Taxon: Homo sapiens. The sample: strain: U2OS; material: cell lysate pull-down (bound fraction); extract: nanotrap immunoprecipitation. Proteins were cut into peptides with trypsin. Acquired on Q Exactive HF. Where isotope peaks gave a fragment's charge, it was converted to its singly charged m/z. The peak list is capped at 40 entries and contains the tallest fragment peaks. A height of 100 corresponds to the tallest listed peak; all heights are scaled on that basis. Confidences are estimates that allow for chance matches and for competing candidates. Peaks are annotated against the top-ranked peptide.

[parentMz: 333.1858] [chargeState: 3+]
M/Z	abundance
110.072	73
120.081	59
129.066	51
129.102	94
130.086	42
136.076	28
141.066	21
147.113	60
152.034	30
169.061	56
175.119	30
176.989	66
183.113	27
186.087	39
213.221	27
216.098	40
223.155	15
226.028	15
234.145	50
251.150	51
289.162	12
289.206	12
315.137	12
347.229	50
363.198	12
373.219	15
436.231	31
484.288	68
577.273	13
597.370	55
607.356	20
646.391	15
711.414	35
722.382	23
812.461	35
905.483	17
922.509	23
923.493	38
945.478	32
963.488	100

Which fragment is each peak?
147.113 y(1); 234.145 y(2); 347.229 y(3); 484.288 y(4); 597.370 y(5); 711.414 y(6); 812.461 y(7); 186.087 b(2); 129.102 y(1)-H2O; 130.086 y(1)-NH3; 922.509 y(8)-H2O; 923.493 y(8)-NH3; 169.061 b(2)-NH3; 216.098 internal TN; 223.155 internal IH-CO; 251.150 internal IH; 110.072 Imm-H

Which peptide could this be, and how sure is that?
GQTNIHLSK
Reliability: confident

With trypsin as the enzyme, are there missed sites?
No missed cleavages.